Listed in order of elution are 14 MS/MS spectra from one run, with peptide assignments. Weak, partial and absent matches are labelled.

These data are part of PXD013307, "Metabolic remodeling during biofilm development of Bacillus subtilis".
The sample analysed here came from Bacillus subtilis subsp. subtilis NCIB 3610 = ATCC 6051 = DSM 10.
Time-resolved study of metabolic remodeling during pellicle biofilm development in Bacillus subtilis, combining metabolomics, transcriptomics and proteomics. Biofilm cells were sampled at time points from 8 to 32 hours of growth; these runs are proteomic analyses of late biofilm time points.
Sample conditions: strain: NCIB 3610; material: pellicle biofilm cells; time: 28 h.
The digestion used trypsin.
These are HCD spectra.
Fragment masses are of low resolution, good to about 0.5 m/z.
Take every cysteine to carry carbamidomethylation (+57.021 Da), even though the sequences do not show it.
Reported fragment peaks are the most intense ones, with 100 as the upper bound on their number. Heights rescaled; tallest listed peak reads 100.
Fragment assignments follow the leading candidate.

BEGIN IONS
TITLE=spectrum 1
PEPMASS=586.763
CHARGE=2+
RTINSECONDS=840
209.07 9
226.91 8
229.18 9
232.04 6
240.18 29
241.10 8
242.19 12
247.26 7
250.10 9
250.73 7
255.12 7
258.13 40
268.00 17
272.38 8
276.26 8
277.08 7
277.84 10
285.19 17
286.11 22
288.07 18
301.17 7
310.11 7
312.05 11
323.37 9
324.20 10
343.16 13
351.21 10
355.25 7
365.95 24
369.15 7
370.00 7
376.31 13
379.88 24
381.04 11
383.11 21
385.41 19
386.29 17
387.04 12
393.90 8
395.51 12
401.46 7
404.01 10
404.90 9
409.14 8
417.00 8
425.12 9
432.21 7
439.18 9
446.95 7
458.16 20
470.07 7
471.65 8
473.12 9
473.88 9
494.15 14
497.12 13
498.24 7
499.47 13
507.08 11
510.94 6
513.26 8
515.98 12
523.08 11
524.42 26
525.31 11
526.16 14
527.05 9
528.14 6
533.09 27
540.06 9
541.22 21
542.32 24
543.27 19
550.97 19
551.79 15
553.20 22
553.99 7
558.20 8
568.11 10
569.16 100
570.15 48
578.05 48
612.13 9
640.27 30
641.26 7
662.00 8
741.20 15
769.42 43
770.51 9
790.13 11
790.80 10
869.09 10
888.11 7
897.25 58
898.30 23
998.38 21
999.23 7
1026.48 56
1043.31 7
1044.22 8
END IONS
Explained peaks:
* 276.26 = y2
* 404.01 = y3
* 533.09 = y4
* 790.13 = y6
* 268.00 = b2
* 383.11 = b3
* 640.27 = b5
* 769.42 = b6
* 897.25 = b7
* 1026.48 = b8
* 1043.31 = y8-H2O
* 250.10 = b2-H2O
* 494.15 = b4-NH3
* 240.18 = a2
* 355.25 = a3
* 258.13 = y2-H2O or y4-H2O²⁺
* 578.05 = prec-H2O²⁺
* 641.26 = b5 iso1
* 770.51 = b6 iso1
* 898.30 = b7 iso1
Top candidate: (pyro)-QRDQEEQEK, probability 0.99
Elemental formula: C46H73N15O21
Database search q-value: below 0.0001
Protein's organism: Bacillus subtilis
Residues whose order the peaks leave open: Q1-R2, Q4-E5

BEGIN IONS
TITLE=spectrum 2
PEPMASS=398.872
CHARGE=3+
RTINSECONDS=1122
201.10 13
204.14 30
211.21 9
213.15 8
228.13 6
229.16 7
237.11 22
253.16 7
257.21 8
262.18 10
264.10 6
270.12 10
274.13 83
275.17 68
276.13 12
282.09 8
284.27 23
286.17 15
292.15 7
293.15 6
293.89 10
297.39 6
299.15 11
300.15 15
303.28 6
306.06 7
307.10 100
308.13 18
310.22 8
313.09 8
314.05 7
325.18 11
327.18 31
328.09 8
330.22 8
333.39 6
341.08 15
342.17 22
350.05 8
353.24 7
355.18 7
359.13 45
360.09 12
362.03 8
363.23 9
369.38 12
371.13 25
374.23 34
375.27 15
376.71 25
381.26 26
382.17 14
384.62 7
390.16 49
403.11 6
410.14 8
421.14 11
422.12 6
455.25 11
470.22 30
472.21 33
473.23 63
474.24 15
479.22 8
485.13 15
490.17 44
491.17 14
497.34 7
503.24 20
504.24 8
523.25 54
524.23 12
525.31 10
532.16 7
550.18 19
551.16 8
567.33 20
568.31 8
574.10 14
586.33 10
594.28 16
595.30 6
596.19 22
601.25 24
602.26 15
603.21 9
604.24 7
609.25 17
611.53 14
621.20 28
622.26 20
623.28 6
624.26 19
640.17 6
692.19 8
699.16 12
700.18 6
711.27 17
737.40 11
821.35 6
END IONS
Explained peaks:
* 204.14 = y2
* 275.17 = y3
* 374.23 = y4
* 503.24 = y5
* 292.15 = b2
* 421.14 = b3
* 211.21 = b3²⁺
* 550.18 = b4
* 621.20 = b5
* 821.35 = b7
* 274.13 = b2-H2O
* 264.10 = a2
* 504.24 = y5 iso1
* 551.16 = b4 iso1
Top candidate: KYEEAAEVAGK, probability 0.99
Elemental formula: C52H83N13O19
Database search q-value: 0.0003
Protein's organism: Bacillus subtilis
Residues whose order the peaks leave open: K1-Y2, G10-K11

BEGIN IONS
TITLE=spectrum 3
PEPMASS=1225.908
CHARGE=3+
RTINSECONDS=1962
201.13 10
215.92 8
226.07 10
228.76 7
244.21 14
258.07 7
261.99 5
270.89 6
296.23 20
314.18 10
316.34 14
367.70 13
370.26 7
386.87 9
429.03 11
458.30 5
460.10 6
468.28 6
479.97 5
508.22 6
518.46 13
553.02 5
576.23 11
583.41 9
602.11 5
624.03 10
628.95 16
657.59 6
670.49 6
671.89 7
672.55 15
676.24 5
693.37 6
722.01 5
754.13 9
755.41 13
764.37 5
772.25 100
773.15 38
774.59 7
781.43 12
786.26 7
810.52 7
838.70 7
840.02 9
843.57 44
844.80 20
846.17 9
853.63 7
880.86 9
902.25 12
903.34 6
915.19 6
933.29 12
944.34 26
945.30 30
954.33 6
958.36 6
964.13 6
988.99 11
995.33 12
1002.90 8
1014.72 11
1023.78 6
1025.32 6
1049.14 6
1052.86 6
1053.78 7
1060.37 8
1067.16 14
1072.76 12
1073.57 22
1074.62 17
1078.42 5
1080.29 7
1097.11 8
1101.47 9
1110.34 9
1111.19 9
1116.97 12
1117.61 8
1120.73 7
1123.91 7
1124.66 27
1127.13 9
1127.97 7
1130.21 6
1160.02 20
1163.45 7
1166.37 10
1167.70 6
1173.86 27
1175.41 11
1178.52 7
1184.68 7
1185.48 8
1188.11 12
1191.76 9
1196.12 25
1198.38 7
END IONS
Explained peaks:
* 576.23 = y5
* 772.25 = y7
* 386.87 = y7²⁺
* 843.57 = y8
* 944.34 = y9
* 1073.57 = y10
* 1127.13 = y20²⁺
* 201.13 = b2
* 314.18 = b3
* 672.55 = b6
* 1173.86 = b20²⁺
* 945.30 = b24³⁺
* 244.21 = y2-H2O
* 755.41 = y7-NH3
* 296.23 = b3-H2O
* 773.15 = y7 iso1
* 1074.62 = y10 iso1
Top candidate: ISLDKDENEIEHHNEENSLVEQETAPVGQESR, probability 0.99
Elemental formula: C151H239N45O62
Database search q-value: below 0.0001
Protein's organism: Bacillus subtilis
Residues whose order the peaks leave open: I1-S2, D4-D6, E7-H12, H13-V20, E21-Q22, P26-V27, G28-R32

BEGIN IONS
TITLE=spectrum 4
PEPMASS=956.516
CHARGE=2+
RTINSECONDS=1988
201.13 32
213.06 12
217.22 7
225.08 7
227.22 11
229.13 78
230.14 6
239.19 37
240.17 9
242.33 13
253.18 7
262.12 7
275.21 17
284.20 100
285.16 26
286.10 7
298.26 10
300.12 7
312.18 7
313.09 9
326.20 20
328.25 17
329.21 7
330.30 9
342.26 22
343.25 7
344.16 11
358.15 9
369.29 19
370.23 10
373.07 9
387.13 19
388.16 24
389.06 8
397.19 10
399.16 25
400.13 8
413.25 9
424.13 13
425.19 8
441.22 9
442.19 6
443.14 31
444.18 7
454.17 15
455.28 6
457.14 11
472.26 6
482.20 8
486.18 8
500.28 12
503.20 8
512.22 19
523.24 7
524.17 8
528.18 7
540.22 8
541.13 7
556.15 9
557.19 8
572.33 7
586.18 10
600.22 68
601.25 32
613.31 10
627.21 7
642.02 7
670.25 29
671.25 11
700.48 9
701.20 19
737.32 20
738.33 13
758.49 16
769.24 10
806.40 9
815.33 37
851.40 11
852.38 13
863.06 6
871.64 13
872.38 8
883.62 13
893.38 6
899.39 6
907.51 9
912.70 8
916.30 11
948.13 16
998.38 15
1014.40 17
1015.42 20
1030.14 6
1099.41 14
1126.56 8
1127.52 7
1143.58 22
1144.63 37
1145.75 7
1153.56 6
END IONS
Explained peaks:
* 275.21 = y2
* 388.16 = y3
* 503.20 = y4
* 600.22 = y5
* 737.32 = y6
* 851.40 = y7
* 1014.40 = y8
* 1143.58 = y9
* 572.33 = y9²⁺
* 758.49 = y13²⁺
* 815.33 = y14²⁺
* 284.20 = b3
* 397.19 = b4
* 512.22 = b5
* 613.31 = b6
* 670.25 = b7
* 486.18 = y4-NH3
* 369.29 = a4
* 389.06 = y3 iso1
* 601.25 = y5 iso1
* 671.25 = b7 iso1
Top candidate: VAIIDTGVEYNHPDLKK, probability 0.99
Elemental formula: C86H138N22O27
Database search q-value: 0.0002
Protein's organism: Bacillus subtilis
Residues whose order the peaks leave open: V1-I3

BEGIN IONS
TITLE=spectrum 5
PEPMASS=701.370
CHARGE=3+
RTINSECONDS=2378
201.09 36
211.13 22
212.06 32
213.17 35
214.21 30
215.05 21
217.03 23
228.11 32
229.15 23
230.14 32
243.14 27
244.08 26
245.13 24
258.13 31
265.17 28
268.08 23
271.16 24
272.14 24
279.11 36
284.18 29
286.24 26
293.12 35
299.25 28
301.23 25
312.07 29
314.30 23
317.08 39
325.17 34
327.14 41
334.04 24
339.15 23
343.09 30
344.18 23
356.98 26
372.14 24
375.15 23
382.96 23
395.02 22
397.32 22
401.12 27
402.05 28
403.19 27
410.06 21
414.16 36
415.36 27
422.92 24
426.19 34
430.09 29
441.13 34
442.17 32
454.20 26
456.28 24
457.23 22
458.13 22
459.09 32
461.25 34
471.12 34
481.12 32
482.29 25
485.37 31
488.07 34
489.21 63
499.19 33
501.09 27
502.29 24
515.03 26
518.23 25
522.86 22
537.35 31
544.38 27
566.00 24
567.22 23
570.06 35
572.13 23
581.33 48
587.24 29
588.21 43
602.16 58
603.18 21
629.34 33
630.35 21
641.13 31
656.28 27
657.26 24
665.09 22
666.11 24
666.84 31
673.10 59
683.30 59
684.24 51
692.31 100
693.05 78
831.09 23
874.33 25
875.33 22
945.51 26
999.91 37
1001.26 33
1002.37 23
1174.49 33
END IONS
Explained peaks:
* 317.08 = y3
* 339.15 = y9³⁺
* 401.12 = y11³⁺
* 666.84 = y12²⁺
* 544.38 = b5
* 602.16 = b11²⁺
* 228.11 = y2-H2O
* 299.25 = y3-H2O
Top candidate: NVNDTQVMVSDDRVVIAVK, probability 0.65

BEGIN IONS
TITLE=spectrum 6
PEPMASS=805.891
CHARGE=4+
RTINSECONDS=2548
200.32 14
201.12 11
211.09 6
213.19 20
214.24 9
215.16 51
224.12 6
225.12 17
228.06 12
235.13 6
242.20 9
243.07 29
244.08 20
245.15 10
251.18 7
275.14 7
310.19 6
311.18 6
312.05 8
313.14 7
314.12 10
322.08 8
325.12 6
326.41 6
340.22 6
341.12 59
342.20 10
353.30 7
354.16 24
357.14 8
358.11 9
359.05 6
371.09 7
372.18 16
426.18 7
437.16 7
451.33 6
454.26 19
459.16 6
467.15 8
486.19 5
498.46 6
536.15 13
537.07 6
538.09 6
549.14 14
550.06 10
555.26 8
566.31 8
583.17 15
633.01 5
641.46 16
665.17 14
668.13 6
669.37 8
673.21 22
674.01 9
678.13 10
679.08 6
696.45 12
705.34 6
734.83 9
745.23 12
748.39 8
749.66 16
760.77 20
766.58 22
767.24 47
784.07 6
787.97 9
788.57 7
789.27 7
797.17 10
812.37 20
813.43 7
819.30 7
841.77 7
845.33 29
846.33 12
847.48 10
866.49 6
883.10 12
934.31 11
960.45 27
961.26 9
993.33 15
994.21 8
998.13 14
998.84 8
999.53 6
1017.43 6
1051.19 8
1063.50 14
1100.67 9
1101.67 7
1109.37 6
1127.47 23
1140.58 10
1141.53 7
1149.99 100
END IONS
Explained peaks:
* 322.08 = y2
* 459.16 = y3
* 673.21 = y5
* 845.33 = y7
* 960.45 = y8
* 641.46 = y11²⁺
* 1149.99 = y20²⁺
* 228.06 = b2
* 325.12 = b3
* 341.12 = b6²⁺
* 555.26 = y4-NH3
* 211.09 = b2-NH3
* 674.01 = y5 iso1
* 846.33 = y7 iso1
* 961.26 = y8 iso1
Top candidate: NLPDQLELPTDYSRPAEPSHDGDTIHFR, probability 0.99
Elemental formula: C140H210N40O48
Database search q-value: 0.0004
Protein's organism: Bacillus subtilis
Residues whose order the peaks leave open: N1-L2, D4-L6, E7-L8, P9-E17, P18-H20, G22-D23, T24-I25, F27-R28

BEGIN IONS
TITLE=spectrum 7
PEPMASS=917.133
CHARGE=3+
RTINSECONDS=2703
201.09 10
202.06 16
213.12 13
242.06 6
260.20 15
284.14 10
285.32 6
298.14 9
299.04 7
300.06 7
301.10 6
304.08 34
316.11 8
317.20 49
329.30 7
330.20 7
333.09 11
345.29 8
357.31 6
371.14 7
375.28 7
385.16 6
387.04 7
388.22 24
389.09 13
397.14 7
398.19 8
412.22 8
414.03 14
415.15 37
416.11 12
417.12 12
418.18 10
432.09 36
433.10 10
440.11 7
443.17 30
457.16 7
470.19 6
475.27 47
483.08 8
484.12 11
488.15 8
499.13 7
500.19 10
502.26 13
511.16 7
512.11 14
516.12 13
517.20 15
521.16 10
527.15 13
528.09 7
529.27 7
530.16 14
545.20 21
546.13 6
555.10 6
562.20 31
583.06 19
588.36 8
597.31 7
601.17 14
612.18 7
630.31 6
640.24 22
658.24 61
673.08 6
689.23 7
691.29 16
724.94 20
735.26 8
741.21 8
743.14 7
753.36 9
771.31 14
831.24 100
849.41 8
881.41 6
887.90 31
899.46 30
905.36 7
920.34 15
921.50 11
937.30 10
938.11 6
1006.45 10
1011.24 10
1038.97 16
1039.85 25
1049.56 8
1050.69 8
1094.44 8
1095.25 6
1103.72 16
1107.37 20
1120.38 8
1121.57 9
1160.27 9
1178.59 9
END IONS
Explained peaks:
* 521.16 = y4
* 849.41 = y8
* 1049.56 = y10
* 1178.59 = y11
* 724.94 = y14²⁺
* 831.24 = y16²⁺
* 887.90 = y17²⁺
* 937.30 = y18²⁺
* 1038.97 = y20²⁺
* 202.06 = b2
* 317.20 = b3
* 432.09 = b4
* 545.20 = b5
* 300.06 = b3-NH3
* 415.15 = b4-NH3
* 527.15 = b5-H2O
* 517.20 = a5
* 416.11 = b4-NH3 iso1
* 433.10 = b4 iso1
* 546.13 = b5 iso1
Top candidate: SNDDLQGFVIPDAKAEEAGSAIAFRK, probability 0.99
Elemental formula: C120H189N33O41
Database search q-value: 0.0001
Protein's organism: Bacillus subtilis
Residues whose order the peaks leave open: S1-N2, G7-F8, P11-D12, A13-A15, E17-A18, G19-I22, A23-K26

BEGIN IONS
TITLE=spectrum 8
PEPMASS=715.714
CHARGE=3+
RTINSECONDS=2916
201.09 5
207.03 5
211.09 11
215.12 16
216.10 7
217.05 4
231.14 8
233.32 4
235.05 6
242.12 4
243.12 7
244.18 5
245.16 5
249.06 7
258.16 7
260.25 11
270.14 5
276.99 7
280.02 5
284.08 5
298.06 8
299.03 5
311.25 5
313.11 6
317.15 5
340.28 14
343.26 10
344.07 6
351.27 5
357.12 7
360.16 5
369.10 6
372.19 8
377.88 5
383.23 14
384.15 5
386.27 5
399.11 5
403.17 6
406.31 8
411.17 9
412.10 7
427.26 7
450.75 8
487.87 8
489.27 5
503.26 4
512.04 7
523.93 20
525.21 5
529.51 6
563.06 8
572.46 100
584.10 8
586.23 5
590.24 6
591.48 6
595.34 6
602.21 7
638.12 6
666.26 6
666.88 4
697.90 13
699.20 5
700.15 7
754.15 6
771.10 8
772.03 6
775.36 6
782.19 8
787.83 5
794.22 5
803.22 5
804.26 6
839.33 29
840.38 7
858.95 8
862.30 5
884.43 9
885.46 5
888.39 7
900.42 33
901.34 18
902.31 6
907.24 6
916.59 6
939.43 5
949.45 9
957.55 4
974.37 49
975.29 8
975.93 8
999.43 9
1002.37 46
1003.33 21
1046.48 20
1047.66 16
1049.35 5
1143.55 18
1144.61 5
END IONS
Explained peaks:
* 260.25 = y2
* 317.15 = y3
* 595.34 = y5
* 298.06 = y5²⁺
* 666.26 = y6
* 900.42 = y8
* 999.43 = y9
* 215.12 = b2
* 343.26 = b3
* 901.34 = y8 iso1
Top candidate: TLQSPLEYTIVPHAYDGIK, probability 0.90
Elemental formula: C99H153N23O30
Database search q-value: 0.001
Residues whose order the peaks leave open: T1-L2, S4-I10, P12-H13, Y15-D16, I18-K19

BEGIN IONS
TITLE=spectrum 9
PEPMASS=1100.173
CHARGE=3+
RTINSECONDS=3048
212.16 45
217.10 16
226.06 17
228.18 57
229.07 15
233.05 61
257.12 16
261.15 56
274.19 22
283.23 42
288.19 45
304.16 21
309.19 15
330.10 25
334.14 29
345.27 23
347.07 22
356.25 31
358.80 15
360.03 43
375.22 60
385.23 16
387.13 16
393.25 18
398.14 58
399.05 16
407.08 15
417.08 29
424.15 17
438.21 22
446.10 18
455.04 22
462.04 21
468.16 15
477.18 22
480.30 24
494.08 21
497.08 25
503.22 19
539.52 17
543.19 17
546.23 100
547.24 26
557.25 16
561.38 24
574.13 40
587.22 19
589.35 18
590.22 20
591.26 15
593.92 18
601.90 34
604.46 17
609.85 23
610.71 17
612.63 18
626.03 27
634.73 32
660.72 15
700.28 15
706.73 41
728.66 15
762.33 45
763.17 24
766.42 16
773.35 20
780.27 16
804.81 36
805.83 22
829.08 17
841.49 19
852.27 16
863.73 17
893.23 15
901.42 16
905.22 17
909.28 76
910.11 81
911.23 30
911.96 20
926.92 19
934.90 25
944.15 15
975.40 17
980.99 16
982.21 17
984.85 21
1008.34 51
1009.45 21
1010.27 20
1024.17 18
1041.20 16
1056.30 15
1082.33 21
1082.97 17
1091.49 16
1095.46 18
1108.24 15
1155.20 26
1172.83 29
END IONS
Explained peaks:
* 288.19 = y2
* 417.08 = y3
* 546.23 = y4
* 762.33 = y6
* 909.28 = y7
* 1008.34 = y8
* 1041.20 = y18²⁺
* 228.18 = b3
* 375.22 = b4
* 609.85 = b11²⁺
* 543.19 = b5-H2O
* 547.24 = y4 iso1
* 763.17 = y6 iso1
* 1009.45 = y8 iso1
Top candidate: AGVM(ox)WQDGSRNPNPNADGFPYVFTDEELR, probability 0.90
Elemental formula: C144H208N40O48S
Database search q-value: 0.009
Protein's organism: Bacillus subtilis
Residues whose order the peaks leave open: A1-V3, W5-N11, P12-Y21, T24-D25, L28-R29

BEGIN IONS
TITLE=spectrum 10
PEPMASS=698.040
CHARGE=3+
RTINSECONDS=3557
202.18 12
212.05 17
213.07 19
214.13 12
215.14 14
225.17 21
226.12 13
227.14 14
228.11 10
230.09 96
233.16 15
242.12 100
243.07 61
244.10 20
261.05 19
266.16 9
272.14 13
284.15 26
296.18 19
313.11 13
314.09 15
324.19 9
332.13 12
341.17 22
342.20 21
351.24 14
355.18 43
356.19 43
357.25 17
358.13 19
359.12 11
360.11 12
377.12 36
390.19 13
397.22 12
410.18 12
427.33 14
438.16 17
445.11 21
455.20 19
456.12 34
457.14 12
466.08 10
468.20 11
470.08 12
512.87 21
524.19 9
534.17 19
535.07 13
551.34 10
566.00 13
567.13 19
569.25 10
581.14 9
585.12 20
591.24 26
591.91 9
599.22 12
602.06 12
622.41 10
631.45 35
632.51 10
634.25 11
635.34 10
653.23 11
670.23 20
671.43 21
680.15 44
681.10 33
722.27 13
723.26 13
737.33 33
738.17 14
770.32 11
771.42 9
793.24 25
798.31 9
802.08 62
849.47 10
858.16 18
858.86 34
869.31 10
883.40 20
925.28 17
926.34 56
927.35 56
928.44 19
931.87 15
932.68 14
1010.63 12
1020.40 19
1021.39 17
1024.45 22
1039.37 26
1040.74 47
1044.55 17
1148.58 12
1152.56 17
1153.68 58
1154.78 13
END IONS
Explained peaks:
* 284.15 = y2
* 397.22 = y3
* 534.17 = y4
* 671.43 = y5
* 770.32 = y6
* 1020.40 = y8
* 1148.58 = y9
* 631.45 = y10²⁺
* 737.33 = y12²⁺
* 802.08 = y13²⁺
* 858.86 = y14²⁺
* 230.09 = b2
* 377.12 = b3
* 266.16 = y2-H2O
* 212.05 = b2-H2O
* 213.07 = b2-NH3
* 360.11 = b3-NH3
Top candidate: DNFLELVLQSYVHHIHK, probability 0.99
Elemental formula: C97H146N26O26
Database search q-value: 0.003
Protein's organism: Bacillus subtilis
Residues whose order the peaks leave open: D1-N2, L6-V7, S10-Y11, H16-K17

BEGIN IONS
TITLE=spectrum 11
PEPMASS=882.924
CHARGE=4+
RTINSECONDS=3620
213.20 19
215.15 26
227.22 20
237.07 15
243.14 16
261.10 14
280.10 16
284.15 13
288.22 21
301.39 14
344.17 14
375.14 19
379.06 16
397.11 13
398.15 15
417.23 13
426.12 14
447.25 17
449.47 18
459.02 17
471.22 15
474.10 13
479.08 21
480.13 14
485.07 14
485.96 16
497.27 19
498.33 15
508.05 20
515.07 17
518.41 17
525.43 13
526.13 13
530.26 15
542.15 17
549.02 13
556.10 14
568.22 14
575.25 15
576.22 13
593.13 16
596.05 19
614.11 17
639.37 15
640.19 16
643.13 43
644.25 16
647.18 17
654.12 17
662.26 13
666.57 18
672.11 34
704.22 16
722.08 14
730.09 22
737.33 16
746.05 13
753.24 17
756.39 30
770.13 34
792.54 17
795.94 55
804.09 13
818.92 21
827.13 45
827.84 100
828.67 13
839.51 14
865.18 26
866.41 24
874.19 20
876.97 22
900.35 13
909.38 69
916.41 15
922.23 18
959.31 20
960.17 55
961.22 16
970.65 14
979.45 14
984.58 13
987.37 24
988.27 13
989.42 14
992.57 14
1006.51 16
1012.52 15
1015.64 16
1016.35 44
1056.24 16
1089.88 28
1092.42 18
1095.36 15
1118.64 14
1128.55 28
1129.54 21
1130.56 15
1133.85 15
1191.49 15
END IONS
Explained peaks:
* 288.22 = y2
* 417.23 = y3
* 643.13 = y5
* 756.39 = y6
* 827.84 = y14²⁺
* 909.38 = y15²⁺
* 1016.35 = y17²⁺
* 215.15 = b2
* 375.14 = b3
* 593.13 = b5
* 979.45 = b9
* 575.25 = b5-H2O
* 644.25 = y5 iso1
Top candidate: TICFAESLGGVESFITYPATQTHM(ox)DIPEEIR, probability 0.99
Elemental formula: C155H238N38O52S2
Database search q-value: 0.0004
Protein's organism: Bacillus subtilis
Residues whose order the peaks leave open: T1-I2, F4-A5, E6-G9, G10-F14, I15-T16, P18-D25, P27-E28, I30-R31

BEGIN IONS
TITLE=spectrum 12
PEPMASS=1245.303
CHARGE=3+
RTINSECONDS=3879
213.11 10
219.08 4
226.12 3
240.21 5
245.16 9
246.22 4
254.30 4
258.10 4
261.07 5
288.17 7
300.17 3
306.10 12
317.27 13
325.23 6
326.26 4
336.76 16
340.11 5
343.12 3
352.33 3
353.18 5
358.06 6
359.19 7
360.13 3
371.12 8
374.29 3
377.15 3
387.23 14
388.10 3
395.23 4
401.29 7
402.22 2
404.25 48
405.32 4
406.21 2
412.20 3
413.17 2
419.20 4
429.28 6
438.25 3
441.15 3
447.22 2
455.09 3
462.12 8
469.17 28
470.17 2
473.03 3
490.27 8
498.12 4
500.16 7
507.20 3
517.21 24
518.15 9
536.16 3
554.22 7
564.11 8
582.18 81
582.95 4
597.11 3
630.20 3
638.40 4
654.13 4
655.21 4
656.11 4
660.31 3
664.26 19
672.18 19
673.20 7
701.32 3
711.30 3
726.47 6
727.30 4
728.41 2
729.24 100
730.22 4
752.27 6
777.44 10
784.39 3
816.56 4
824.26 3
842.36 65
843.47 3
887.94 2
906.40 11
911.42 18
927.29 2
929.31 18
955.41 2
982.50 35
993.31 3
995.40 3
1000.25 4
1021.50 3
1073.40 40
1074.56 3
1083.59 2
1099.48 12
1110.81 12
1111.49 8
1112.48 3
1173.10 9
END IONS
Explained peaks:
* 672.18 = y5
* 336.76 = y5²⁺
* 582.18 = y9²⁺
* 1111.49 = y20²⁺
* 219.08 = b2
* 306.10 = b3
* 842.36 = b8
* 929.31 = b9
* 911.42 = b9-H2O
* 673.20 = y5 iso1
* 843.47 = b8 iso1
Top candidate: FASVLPQVSLIHGYGPTEATVDAAFYVLDPERDR, probability 0.90
Elemental formula: C170H257N43O52
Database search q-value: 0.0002
Residues whose order the peaks leave open: F1-A2, V4-V8, L10-Y14, G15-F25, Y26-D29, P30-R34

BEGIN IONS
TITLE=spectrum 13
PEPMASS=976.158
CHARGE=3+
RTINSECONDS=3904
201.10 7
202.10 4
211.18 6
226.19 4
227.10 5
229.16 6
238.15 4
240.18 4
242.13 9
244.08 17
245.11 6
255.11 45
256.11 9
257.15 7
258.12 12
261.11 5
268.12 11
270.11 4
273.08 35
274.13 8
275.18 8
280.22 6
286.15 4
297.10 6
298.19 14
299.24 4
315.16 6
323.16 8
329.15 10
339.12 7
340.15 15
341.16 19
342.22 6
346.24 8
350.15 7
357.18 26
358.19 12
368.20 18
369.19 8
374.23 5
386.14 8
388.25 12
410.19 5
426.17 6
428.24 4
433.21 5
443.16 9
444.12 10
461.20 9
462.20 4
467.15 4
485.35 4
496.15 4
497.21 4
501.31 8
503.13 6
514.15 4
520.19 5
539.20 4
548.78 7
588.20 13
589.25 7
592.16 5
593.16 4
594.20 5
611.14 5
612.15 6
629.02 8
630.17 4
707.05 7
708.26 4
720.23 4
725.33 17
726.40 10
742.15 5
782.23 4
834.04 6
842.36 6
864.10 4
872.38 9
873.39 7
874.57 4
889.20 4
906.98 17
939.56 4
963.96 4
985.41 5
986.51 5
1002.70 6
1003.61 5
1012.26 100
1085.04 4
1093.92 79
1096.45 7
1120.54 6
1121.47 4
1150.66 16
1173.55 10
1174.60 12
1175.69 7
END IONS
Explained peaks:
* 275.18 = y2
* 388.25 = y3
* 501.31 = y4
* 588.20 = y5
* 725.33 = y6
* 872.38 = y7
* 1173.55 = y10
* 273.08 = b3
* 386.14 = b4
* 514.15 = b5
* 255.11 = b3-H2O
* 368.20 = b4-H2O
* 496.15 = b5-H2O
* 612.15 = b6-NH3
* 258.12 = y2-NH3 or b5²⁺
* 726.40 = y6 iso1
Top candidate: ANSIQDIYPLSYMQEGMLFHSLLQK, probability 0.99
Elemental formula: C132H204N32O39S2
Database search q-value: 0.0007
Protein's organism: Bacillus subtilis
Residues whose order the peaks leave open: A1-S3, D6-E15, G16-L18, Q24-K25

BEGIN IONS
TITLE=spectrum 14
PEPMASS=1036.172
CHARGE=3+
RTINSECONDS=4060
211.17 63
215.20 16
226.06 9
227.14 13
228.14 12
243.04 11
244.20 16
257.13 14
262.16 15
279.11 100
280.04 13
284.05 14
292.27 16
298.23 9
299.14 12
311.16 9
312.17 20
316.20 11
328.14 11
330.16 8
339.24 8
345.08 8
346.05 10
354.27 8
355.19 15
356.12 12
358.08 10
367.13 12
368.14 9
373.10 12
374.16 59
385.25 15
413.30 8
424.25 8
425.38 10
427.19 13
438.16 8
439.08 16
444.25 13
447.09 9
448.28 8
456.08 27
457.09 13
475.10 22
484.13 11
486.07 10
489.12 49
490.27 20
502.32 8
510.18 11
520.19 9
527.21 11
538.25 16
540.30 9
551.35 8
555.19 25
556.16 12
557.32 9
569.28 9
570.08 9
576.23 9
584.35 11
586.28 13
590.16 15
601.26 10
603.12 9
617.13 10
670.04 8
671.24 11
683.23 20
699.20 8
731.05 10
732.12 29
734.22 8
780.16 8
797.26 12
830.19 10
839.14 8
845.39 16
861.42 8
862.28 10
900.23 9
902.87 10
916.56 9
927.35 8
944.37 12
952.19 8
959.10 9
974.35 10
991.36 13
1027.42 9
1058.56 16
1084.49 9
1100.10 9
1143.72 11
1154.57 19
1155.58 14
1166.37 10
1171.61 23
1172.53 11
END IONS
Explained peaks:
* 279.11 = y2
* 489.12 = y4
* 590.16 = y5
* 974.35 = y9
* 257.13 = b4
* 456.08 = b6
* 555.19 = b7
* 683.23 = b8
* 797.26 = b9
* 944.37 = b10
* 1171.61 = b12
* 374.16 = y3-H2O
* 367.13 = b5-H2O
* 438.16 = b6-H2O
* 927.35 = b10-NH3
* 490.27 = y4 iso1
* 556.16 = b7 iso1
* 1172.53 = b12 iso1
Top candidate: GAAGQAVQNFNLMNGWNEETGLTITPIYP, probability 0.90
Elemental formula: C138H208N36O44S
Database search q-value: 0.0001
Protein's organism: Bacillus subtilis
Residues whose order the peaks leave open: G1-G4, Q5-A6, N11-L12, M13-T20, G21-I24, P26-I27, Y28-P29